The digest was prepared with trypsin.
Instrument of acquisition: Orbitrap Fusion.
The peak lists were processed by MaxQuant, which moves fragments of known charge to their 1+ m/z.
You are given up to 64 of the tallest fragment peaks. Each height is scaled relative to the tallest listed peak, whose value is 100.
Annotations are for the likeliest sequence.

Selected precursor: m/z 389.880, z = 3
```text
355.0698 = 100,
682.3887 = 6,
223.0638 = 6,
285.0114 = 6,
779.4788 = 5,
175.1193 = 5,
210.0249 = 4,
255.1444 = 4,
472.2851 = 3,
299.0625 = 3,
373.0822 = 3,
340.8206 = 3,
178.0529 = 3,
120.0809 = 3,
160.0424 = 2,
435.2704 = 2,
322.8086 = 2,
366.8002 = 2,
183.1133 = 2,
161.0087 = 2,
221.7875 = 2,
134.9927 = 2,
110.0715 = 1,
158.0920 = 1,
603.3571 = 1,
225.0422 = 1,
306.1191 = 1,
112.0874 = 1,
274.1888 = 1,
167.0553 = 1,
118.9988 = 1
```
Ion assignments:
- 175.1193: y(1)
- 120.0809: F immonium
- 435.2704: y(3)
- 110.0715: H immonium
- 158.0920: y(1)-NH3
- 603.3571: y(5)
- 306.1191: b(3)-NH3
- 112.0874: R-NH3 immonium
Proposed sequence: QHGLEPAIFR, 90%
Formula: C53H82N16O14
Calculated mass: 1166.6196 Da
Matched intensity: 9%
Bond coverage: 3 of 9
Neutral mass: 1166.618 Da
Residues whose order the peaks leave open: Q1-E5, P6-A7, I8-F9